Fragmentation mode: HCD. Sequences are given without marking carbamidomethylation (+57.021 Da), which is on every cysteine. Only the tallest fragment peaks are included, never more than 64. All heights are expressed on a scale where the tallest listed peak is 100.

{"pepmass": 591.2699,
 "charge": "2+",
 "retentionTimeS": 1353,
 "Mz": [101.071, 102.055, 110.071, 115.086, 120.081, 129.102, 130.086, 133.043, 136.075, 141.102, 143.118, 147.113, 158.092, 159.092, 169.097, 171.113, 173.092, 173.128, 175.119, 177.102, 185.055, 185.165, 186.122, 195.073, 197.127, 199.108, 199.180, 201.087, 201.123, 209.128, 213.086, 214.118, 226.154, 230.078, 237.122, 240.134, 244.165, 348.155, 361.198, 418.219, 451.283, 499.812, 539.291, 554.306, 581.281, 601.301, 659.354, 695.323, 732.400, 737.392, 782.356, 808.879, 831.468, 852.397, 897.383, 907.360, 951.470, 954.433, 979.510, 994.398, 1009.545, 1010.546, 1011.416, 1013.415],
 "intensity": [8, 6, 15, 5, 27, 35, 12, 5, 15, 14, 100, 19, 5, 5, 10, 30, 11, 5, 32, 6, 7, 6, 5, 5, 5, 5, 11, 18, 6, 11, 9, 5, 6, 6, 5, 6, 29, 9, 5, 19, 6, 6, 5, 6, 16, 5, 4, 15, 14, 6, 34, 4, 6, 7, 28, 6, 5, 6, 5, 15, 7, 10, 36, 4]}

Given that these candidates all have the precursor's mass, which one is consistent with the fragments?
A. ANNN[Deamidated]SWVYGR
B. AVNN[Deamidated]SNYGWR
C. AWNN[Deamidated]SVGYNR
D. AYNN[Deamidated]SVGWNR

The answer is B.

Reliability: fairly high
Annotated peaks:
imm. Y 136.075
a2 143.118
y1-17 158.092
imm. W 159.092
b2 171.113
y1 175.119
internal VN-28 186.122
internal VN 214.118
internal NN[Deamidated] 230.078
y2 361.198
y3 418.219
y4 581.281
y5 695.323
y6 782.356
y7 897.383
y8-17 994.398
y8 1011.416